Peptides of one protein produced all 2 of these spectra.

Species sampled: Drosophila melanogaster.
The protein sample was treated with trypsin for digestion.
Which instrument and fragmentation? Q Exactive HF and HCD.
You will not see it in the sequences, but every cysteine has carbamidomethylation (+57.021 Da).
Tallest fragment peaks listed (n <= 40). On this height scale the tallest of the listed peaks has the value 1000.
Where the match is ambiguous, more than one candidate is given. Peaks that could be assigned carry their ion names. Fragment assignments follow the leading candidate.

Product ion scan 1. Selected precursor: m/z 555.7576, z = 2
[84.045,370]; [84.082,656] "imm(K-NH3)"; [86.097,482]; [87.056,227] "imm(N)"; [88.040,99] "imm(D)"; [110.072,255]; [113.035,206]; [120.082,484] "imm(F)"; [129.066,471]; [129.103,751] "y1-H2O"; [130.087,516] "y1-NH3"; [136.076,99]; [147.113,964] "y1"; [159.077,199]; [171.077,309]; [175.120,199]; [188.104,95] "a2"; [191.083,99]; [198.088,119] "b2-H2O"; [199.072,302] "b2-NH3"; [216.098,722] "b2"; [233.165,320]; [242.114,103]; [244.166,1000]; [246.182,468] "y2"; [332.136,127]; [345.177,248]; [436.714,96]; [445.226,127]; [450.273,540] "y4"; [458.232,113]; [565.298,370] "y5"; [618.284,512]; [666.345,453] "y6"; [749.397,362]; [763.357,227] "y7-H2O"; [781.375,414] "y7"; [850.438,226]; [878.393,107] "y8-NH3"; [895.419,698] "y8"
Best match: TNNDTDGFVK
Probability correct: 99%
Other possibilities: n/a

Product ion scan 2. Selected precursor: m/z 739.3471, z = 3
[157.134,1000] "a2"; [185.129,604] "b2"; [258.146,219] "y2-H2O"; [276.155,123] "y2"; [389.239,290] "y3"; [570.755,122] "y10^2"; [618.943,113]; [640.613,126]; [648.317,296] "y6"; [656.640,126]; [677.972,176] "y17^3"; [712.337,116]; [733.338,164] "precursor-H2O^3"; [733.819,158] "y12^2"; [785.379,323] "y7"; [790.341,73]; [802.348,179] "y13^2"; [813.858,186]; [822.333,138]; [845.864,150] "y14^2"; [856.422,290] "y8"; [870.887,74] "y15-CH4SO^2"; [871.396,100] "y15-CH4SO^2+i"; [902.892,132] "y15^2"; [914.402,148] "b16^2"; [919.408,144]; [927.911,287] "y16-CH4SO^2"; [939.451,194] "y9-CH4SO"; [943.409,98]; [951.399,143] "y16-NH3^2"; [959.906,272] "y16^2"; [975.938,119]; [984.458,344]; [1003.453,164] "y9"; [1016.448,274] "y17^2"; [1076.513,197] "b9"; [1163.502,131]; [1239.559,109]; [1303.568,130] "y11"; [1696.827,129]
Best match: ALLNNSHYYHM(+15.99)AHSGDLEK
Probability correct: 99%
Other possibilities: n/a

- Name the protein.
  Dihydrolipoyl dehydrogenase (Dld, Q9VVL7).

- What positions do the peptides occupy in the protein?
  ALLNNSHYYHMAHSGDLEK (86-104), TNNDTDGFVK (426-435).

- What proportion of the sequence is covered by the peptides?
  29 of 504 residues, which is 6%.